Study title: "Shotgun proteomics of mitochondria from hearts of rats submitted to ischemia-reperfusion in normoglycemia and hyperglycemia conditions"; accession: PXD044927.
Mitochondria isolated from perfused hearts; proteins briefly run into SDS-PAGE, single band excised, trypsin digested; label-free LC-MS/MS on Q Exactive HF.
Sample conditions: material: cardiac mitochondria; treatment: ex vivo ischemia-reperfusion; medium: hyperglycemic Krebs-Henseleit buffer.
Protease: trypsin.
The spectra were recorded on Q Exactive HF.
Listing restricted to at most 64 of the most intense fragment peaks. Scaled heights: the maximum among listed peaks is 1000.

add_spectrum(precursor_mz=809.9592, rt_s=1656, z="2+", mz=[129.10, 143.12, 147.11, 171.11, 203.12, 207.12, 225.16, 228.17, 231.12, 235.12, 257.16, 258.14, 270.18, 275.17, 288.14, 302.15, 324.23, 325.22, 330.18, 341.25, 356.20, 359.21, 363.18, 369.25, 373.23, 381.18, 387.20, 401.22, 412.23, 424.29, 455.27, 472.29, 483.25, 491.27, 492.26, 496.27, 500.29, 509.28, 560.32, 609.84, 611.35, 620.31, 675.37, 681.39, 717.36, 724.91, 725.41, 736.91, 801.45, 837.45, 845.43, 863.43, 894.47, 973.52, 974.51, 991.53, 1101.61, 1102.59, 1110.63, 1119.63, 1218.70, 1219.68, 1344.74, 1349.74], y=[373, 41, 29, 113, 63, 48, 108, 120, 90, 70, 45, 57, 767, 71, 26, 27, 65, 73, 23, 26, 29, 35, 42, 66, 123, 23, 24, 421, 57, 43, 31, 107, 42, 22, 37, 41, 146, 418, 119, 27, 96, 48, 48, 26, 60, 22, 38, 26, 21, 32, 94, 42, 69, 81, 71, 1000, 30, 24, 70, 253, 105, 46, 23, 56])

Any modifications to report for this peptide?
No, there is none to report.

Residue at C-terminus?
Lysine, symbol K.

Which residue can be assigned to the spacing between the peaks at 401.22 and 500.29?
The residue matching the gap of 99.07 is valine (V), residue mass 99.07.

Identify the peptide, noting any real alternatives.
1) GLVMVKPGSIQPHQK	very strong

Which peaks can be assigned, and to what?
mz,ion
129.10,y(1)-H2O
143.12,a(2)
147.11,y(1)
171.11,b(2)
203.12,internal VM-CO
207.12,internal PH-CO
228.17,internal VK
231.12,internal VM
235.12,internal PH
257.16,y(2)-H2O
258.14,y(2)-NH3
270.18,b(3)
275.17,y(2)
325.22,internal VKP
330.18,internal VMV
359.21,internal MVK
363.18,internal QPH
373.23,a(4)
401.22,b(4)
412.23,y(3)
472.29,a(5)
483.25,internal PGSIQ
491.27,y(4)-H2O
492.26,y(4)-NH3
496.27,y(9)^2
500.29,b(5)
509.28,y(4)
560.32,y(10)^2
609.84,y(11)^2
611.35,b(6)-NH3
620.31,y(5)-NH3
675.37,y(12)^2
724.91,y(13)^2
736.91,b(14)^2
801.45,p-NH3^2
837.45,y(7)
894.47,y(8)
973.52,y(9)-H2O
974.51,y(9)-NH3
991.53,y(9)
1101.61,y(10)-H2O
1102.59,y(10)-NH3
1110.63,b(11)
1119.63,y(10)
1218.70,y(11)
1344.74,b(13)
1349.74,y(12)

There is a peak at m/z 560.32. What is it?
The peak at m/z 560.32 belongs to y(10)^2, i.e. the last 10 residues (KPGSIQPHQK), charge 2+.